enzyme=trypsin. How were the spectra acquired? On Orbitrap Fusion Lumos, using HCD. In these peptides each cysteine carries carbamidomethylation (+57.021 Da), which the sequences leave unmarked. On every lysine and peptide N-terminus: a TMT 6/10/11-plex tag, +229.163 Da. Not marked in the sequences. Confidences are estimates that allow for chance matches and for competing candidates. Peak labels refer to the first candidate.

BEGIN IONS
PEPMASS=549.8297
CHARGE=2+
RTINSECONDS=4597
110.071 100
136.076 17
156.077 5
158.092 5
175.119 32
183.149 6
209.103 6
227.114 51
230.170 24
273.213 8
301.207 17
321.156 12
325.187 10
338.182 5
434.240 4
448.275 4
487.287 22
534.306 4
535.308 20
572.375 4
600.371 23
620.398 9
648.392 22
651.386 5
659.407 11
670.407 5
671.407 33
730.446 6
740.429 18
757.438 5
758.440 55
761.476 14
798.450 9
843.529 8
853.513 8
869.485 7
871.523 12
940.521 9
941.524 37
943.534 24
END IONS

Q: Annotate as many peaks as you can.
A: 175.119 (y1); 338.182 (y2); 651.386 (y5); 798.450 (y6); 301.207 (b1); 448.275 (b2); 535.308 (b3); 648.392 (b4); 761.476 (b5); 158.092 (y1-NH3); 321.156 (y2-NH3); 434.240 (y3-NH3); 273.213 (a1); 620.398 (a4); 136.076 (imm. Y); 230.170 (cleaved tag)

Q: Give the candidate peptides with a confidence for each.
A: AFSILYR [very high, 99%]

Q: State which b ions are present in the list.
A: b1, b2, b3, b4 and b5.

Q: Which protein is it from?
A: Acyl-[acyl-carrier-protein]--UDP-N-acetylglucosamine O-acyltransferase (Synpcc7942_2371, Q31KL8), residues 213 to 219.

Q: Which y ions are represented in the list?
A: y1, y2, y5 and y6.